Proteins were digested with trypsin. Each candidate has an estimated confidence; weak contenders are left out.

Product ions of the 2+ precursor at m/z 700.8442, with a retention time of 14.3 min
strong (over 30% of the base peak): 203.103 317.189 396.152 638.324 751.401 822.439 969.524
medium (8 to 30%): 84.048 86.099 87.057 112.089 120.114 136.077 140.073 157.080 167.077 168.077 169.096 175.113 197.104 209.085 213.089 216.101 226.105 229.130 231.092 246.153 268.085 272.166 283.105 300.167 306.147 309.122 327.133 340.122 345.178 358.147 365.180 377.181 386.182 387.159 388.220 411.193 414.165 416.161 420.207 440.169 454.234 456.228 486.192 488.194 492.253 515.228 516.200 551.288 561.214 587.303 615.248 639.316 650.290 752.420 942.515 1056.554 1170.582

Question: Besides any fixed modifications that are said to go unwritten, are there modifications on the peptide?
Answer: No modifications to list.

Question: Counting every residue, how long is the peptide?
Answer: Residues: 13.

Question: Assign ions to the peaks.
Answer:
ion	m/z
y1+	175.113
y2+	246.153
y3+	317.189
y4+	388.220
y5+	551.288
y6+	638.324
y7+	751.401
y8+	822.439
y9+	969.524
y10+	1056.554
y11+	1170.582
b2+	231.092
b6+	650.290
y2-NH3+	229.130
y3-NH3+	300.167
b2-H2O+	213.089
b3-H2O+	327.133
b4-H2O+	414.165
b5-H2O+	561.214
a2+	203.103
internal YAAA	377.181
Imm-L/I	86.099
Imm-N	87.057
Imm-Y	136.077
y6+ iso1	639.316

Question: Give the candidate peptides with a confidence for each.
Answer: {"ETNSFALSYAAAR": "almost certain"}